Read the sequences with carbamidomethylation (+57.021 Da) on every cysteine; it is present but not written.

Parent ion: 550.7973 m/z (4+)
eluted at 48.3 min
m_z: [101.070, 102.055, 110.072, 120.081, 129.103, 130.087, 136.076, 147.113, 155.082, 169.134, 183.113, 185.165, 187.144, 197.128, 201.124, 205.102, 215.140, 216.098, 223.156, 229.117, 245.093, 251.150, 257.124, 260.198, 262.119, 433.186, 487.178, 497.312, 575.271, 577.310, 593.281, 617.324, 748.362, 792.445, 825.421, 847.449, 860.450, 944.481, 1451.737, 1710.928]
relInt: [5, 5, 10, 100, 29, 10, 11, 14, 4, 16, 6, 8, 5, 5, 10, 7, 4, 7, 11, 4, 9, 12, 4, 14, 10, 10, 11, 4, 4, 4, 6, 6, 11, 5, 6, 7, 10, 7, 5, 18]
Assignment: FNEVGAGPVKDLIDKNQDLK
Estimated probability: 0.90
Also possible: none
Modified residues: none
Elemental formula: C97H158N26O32
Theoretical neutral mass: 2199.1535 Da
Explained intensity: 62%
Backbone bonds with an ion: 6 of 19
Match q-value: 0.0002
Order not fixed by the main ion series: F1-N2, E3-V4, G5-I13, D14-K15, N16-D18
Assigned peaks: y1 = 147.113, y2 = 260.198, y5 = 617.324, y7 = 860.450, y16 = 1710.928, b2 = 262.119, y1-H2O = 129.103, y1-NH3 = 130.087, b2-NH3 = 245.093, int GP = 155.082, int PV-CO = 169.134, int PV = 197.128, int EV-CO = 201.124, int EV = 229.117, immonium Q = 101.070, immonium E = 102.055, immonium F = 120.081

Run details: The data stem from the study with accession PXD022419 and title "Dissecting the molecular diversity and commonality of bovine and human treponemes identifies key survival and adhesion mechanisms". Recorded for this sample: organism: Treponema pedis; material: cell pellet. The sample was digested using trypsin. Note that the instrument was Q Exactive.